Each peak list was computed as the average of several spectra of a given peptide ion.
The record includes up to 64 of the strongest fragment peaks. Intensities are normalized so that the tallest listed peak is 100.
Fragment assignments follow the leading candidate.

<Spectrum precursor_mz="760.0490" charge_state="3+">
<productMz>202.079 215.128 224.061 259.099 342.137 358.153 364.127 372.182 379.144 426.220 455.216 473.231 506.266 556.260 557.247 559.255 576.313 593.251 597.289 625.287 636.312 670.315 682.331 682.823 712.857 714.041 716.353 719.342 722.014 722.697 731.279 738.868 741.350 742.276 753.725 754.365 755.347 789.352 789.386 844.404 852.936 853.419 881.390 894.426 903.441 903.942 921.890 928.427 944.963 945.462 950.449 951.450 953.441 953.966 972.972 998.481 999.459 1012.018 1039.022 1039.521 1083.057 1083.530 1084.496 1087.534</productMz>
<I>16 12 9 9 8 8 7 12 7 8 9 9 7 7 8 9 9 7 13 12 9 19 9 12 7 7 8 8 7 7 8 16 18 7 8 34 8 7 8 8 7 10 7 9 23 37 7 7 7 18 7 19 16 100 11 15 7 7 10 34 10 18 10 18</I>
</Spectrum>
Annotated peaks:
y6 670.315
y7 741.350
y9 998.481
y11++ 625.287
y15++ 852.936
y16++ 903.441
y17++ 953.966
y19++ 1039.022
y20+++ 722.014
b2 202.079
b3 259.099
b4 372.182
b5 473.231
y10-H2O++ 559.255
y15-NH3++ 844.404
y16-H2O++ 894.426
y17-H2O++ 944.963
y17-NH3++ 945.462
b5-H2O 455.216
b6-H2O 556.260
b6-NH3 557.247
parent-NH3+++ 754.365
y16++ 13C 903.942
Sequence: NSGITTQTLLNHAWASANNHK
Match confidence: 0.90
Chemical formula: C97H152N32O32; Theoretical neutral mass: 2277.1250 Da

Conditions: The biological material was derived from Zea mays. MS/MS fragmentation: CID.